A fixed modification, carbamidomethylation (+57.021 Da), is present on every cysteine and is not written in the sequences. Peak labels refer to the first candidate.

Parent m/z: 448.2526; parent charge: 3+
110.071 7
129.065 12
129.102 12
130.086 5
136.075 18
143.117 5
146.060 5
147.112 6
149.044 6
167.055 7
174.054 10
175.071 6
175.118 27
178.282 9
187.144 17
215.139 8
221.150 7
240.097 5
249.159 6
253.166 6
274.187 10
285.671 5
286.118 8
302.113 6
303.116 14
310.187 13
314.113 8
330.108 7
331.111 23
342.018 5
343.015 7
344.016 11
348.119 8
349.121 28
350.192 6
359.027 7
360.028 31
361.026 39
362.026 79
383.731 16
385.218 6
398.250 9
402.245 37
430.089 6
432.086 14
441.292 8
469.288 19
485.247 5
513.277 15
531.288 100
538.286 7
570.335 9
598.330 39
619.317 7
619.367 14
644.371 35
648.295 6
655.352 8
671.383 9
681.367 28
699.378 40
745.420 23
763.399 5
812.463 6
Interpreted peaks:
y(1) +R: 175.118
y(2) +V: 274.187
y(3) +Q: 402.245
y(4) +E: 531.288
y(5) +L: 644.371
y(6) +T: 745.420
b(3) +IRQ: 398.250
b(4) +A: 469.288
b(5) +E: 598.330
b(6) +T: 699.378
b(6) 2+: 350.192
b(7) +L: 812.463
y(3)-NH3: 385.218
y(4)-H2O: 513.277
b(2)-NH3: 253.166
b(6)-H2O: 681.367
a(4): 441.292
a(5): 570.335
a(6): 671.383
int. TL-CO: 187.144
int. TL: 215.139
int. RQAE: 485.247
Ranked matches:
* IRQAETLEQVR (99%)
Modified residues: none | Molecular formula: C56H99N19O19 | Calculated monoisotopic mass: 1341.7365 Da | Source protein: Rab GTPase-binding effector protein 2 (RABEP2, Q9H5N1) | Residues: 542-552 | Precursor neutral mass: 1341.736 Da | Stretches of unproven order: I1-Q3

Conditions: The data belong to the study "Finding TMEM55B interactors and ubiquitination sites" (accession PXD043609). The sample comes from Homo sapiens. Recorded for this sample: strain: U2OS; material: cells; genotype: overexpression of TMEM55B-GFP; extract: GFP immunoprecipitation, gel bands. The proteins underwent trypsin digestion. The peptide ions were fragmented by HCD; the mass spectrometer was Orbitrap Fusion Lumos.